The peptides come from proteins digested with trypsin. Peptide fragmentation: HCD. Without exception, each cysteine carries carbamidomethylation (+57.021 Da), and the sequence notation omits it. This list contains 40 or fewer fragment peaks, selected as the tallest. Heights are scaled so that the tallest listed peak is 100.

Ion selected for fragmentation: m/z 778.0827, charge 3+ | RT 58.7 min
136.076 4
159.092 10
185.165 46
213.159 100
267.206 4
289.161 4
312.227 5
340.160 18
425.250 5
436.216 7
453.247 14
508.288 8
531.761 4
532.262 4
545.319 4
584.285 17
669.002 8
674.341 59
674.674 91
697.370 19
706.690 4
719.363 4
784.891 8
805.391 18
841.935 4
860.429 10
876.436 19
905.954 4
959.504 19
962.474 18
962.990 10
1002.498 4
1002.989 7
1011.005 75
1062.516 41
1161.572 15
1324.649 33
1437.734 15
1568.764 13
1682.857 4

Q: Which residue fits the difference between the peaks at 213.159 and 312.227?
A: Peak-to-peak difference 99.068; matches valine (V), residue mass 99.068.

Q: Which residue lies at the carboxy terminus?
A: R (arginine).

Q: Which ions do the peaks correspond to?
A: [(213.159, "b2"), (674.674, "y17+++ isotope"), (1011.005, "y17++"), (674.341, "y17+++"), (185.165, "a2"), (1062.516, "y8"), (1324.649, "y10"), (876.436, "y7"), (962.474, "y16++"), (340.160, "internal PGGQ"), (805.391, "y6"), (584.285, "internal PGGQLM"), (1437.734, "y11"), (1161.572, "y9"), (453.247, "internal PGGQL"), (1568.764, "y12"), (159.092, "imm. W"), (784.891, "y12++"), (312.227, "b3"), (532.262, "y8++ isotope"), (136.076, "imm. Y"), (719.363, "y11++"), (289.161, "y2"), (1002.498, "y17-NH3++"), (545.319, "y4"), (531.761, "y8++")]

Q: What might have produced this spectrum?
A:
1) VLVPGGQLMIYVWAMEQKNR, 0.99